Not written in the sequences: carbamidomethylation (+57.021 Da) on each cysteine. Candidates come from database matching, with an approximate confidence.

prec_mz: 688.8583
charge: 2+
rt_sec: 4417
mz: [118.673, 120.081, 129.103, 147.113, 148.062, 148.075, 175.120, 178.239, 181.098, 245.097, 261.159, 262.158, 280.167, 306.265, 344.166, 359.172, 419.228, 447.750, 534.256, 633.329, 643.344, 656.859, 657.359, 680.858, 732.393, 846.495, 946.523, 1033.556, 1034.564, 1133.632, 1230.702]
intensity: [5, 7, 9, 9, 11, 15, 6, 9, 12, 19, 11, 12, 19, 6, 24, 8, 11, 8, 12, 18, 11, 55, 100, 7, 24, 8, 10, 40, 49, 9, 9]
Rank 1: M(ox)PVSTIVVDSANK
Probability: 99%
Modified residues: oxidation on M1 | Formula: C58H101N15O21S | Bonds covered: 9 of 12 | Source protein: Splicing factor U2AF 65 kDa subunit (uaf-1, P90978) | Taxon: Caenorhabditis elegans | Residues whose order the peaks leave open: M1-P2, T5-I6, S10-A11
Interpreted peaks:
ion	m/z
p-CH4SO^2	656.859
y10 isotope	1034.564
y10	1033.556
b3	344.166
y7	732.393
b2	245.097
b3-CH4SO	280.167
y6	633.329
y5	534.256
b2-CH4SO	181.098
y4	419.228
y2	261.159
y9	946.523
y1-H2O	129.103
y1	147.113

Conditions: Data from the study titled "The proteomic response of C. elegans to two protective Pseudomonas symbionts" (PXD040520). The biological material was derived from Caenorhabditis elegans. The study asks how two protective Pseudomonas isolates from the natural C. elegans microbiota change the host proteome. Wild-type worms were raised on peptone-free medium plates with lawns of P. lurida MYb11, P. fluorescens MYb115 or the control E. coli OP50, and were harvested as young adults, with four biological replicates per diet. Experimental condition: material: whole body; genotype: wild type; treatment: Pseudomonas lurida MYb11; time: 12 h post L4 (young adult); medium: peptone-free medium plates. Peptides were produced with trypsin as the protease. Data were collected with HCD fragmentation on Orbitrap Fusion Lumos.